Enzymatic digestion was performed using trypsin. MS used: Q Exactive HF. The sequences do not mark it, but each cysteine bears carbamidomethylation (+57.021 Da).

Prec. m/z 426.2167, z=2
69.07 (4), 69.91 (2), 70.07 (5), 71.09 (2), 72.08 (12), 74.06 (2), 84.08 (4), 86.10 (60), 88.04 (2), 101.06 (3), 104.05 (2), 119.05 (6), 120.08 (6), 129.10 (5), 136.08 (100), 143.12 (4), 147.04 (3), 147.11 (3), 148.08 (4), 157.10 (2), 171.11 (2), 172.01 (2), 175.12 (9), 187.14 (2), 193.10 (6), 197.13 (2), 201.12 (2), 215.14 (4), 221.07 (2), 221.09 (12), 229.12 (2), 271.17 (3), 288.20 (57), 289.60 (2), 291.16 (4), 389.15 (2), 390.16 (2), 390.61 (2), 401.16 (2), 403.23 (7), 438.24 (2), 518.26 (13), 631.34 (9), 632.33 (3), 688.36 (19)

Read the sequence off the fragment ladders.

Precursor neutral mass is 850.419 Da (m/z 426.2167, charge state 2+).

Reading the y ions from the C-terminus, with water plus a proton (19.018) as the start:
y1 175.12: +156.10 = R
y2 288.20: +113.08 = L/I
y3 403.23: +115.03 = D
y4 518.26: +115.03 = D
y5 631.34: +113.08 = L/I
y6 688.36: +57.02 = G
Subtract the last y ion from the whole peptide (MH+): 163.07 = Y

The match is YGIDDIR (calculated mass 850.418 Da). Telling L from I takes more than these masses.

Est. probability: 0.99
Peak identities:
immonium L/I	86.10
immonium D	88.04
immonium Y	136.08
int. GI-CO	143.12
int. GI	171.11
y1	175.12
a2	193.10
int. ID-CO	201.12
b2	221.09
int. ID	229.12
y2-NH3	271.17
y2	288.20
int. GIDD	401.16
y3	403.23
y4	518.26
y5	631.34
y6	688.36